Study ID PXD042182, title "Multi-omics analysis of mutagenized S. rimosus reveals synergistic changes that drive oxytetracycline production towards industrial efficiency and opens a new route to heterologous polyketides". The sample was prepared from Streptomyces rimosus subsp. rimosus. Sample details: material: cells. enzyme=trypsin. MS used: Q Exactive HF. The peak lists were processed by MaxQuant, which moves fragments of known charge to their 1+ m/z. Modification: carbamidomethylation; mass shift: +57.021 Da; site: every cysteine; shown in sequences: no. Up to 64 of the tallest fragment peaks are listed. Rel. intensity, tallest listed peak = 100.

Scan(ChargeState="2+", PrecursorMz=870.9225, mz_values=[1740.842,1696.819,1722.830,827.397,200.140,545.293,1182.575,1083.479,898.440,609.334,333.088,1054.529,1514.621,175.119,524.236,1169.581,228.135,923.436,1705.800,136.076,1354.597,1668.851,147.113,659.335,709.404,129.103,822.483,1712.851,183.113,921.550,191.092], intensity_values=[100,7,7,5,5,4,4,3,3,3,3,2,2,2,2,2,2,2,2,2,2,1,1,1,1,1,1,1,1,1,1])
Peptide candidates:
- ALGDAMGAGVAPGSPEANR: high, 90%
Elemental formula: C71H117N23O26S | Monoisotopic mass: 1739.8261 Da | Intensity explained: 67% | Backbone bonds with an ion: 5 of 18 | From protein: HTH-type transcriptional activator TipA (tipA2, A0ABY3YZW6) | Protein's organism: Streptomyces rimosus | Measured neutral mass: 1739.830 Da | Residues whose order the peaks leave open: A1-M6, G7-A8, G9-V10, P12-N18
Matched peaks: p 1740.842, y8 827.397, y13 1182.575, y9 898.440, y11 1054.529, y1 175.119